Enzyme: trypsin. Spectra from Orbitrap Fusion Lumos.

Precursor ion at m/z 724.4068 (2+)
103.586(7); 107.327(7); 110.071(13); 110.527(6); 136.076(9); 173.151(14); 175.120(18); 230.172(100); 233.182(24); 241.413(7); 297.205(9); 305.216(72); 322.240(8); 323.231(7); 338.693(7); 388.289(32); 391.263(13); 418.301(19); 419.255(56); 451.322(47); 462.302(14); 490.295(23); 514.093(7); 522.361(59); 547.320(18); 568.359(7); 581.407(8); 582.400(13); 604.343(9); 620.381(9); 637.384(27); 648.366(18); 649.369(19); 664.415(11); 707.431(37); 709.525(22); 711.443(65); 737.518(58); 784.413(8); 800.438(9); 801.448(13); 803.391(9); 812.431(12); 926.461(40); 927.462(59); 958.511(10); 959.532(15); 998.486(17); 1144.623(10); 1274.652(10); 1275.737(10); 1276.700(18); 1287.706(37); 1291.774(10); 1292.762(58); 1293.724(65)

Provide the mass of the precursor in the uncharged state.
With 1.00728 as the proton mass, (m/z − 1.00728) × 2 = 1446.799 Da.

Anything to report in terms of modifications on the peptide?
The answer is yes: a TMTpro tag on the N-terminus and a TMTpro tag on K8.

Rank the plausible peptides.
(tmtpro)-NAGTYDAK(tmtpro) (99%)

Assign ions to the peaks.
136.08: imm(Y)
305.22: cleaved tag
391.26: a1
419.26: b1
451.32: y1
462.30: a2
490.30: b2
522.36: y2
547.32: b3
637.38: y3
648.37: b4
800.44: y4
926.46: b6
958.51: y6

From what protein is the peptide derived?
Tubulin polymerization-promoting protein family member 3 (Tppp3, Q9CRB6), residues 166 to 173.

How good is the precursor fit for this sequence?
Taking 724.4055 as the calculated m/z, the error equals +1.8 ppm.